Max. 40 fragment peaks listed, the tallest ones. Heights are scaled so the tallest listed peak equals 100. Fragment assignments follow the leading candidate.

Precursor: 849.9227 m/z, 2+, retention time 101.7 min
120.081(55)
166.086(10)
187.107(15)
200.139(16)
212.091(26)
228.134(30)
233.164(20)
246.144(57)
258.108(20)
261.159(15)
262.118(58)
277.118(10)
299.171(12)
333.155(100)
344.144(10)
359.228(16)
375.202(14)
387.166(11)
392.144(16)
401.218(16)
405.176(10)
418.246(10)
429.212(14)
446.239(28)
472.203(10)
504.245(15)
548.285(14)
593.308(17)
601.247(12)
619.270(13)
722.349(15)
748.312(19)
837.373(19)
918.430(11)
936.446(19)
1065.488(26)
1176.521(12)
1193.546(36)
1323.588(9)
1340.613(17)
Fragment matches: 246.14 y2, 359.23 y3, 262.12 b2, 333.16 b3, 446.24 b4, 593.31 b5, 722.35 b6, 837.37 b7, 936.45 b8, 1065.49 b9, 1193.55 b10, 1340.61 b11, 228.13 y2-H2O, 429.21 b4-NH3, 918.43 b8-H2O, 1176.52 b10-NH3, 1323.59 b11-NH3, 418.25 a4, 233.16 LF-CO internal, 258.11 EQ internal, 261.16 LF internal, 277.12 FE internal, 299.17 NAL internal, 344.14 EDV internal, 375.20 FLN internal, 387.17 EQF-H2O internal, 392.14 FED internal, 405.18 EQF internal, 472.20 DVEQ internal, 504.25 VEQF internal, 120.08 imm(F)
Peptide candidates: {"FNALFEDVEQFLNI": 0.99}
Modified residues: none; Monoisotopic mass: 1697.8301 Da; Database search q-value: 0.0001; Protein's organism: Staphylococcus aureus; Neutral mass: 1697.831 Da; Stretches of unproven order: F1-N2, N13-I14

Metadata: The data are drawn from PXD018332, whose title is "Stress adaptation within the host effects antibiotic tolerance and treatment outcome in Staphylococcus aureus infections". In terms of species, the sample is from Staphylococcus aureus. The study asks how host-mediated stress (acidic pH, neutrophils, murine abscesses) and antibiotic treatment promote antibiotic-tolerant persisters in Staphylococcus aureus. Proteomics of insoluble protein fractions was used to link protein aggregation with dormancy and regrowth. The proteins were cleaved with trypsin. Analysis was carried out on Q Exactive.